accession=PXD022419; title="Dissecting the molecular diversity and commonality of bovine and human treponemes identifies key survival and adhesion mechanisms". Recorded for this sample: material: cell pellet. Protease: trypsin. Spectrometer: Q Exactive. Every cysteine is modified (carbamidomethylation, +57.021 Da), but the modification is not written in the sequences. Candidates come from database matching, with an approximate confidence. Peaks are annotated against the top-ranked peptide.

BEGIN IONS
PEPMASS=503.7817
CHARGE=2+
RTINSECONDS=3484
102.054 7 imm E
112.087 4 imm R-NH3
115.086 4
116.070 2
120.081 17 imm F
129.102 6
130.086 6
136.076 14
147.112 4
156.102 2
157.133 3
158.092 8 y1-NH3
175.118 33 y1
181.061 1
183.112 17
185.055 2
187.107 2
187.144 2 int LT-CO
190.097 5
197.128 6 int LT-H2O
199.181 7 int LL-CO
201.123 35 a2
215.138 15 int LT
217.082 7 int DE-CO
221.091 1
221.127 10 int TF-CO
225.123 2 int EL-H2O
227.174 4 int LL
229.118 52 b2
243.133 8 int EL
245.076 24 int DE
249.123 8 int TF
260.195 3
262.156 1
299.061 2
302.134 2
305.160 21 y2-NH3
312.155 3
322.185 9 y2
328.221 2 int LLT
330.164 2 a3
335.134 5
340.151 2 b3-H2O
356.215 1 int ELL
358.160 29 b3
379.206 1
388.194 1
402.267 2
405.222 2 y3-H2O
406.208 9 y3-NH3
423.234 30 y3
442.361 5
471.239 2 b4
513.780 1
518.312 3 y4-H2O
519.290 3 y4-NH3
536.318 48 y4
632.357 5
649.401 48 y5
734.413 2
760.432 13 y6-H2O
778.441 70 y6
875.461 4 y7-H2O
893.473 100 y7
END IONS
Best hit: IDELLTFR - very high, 99%
Modifications: none | Calculated monoisotopic mass: 1005.5495 Da | Mass error: -0.6 ppm | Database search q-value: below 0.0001 | Protein: Chaperone protein ClpB (clpB, A0AA87TF51) | Neutral mass: 1005.549 Da | Order taken from the database: none